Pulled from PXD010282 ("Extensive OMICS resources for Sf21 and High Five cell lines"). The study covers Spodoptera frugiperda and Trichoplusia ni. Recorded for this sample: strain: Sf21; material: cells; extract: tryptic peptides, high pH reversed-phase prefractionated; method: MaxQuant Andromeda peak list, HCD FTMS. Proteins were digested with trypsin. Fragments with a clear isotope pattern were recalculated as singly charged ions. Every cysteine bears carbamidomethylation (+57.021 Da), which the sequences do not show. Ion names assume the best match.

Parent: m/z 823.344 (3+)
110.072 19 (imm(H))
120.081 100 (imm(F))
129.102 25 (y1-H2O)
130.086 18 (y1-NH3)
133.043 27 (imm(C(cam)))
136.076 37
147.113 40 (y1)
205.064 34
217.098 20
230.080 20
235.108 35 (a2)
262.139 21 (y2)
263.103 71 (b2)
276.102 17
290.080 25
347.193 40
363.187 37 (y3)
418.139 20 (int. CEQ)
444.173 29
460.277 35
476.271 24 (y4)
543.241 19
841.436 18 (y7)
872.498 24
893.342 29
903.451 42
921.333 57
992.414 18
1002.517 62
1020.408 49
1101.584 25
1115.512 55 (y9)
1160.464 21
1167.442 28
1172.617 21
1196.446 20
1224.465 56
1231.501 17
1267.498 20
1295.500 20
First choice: FDMCEQSNNNINCDHLLTDK - 90%
Modified residues: only the fixed ones
Chemical formula: C99H154N30O38S3
Calculated mass: 2467.0202 Da
Intensity explained: 39%
Bonds covered: 7 of 19
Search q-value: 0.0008
Stretches of unproven order: F1-D2, M3-I11, N12-C13, D14-L16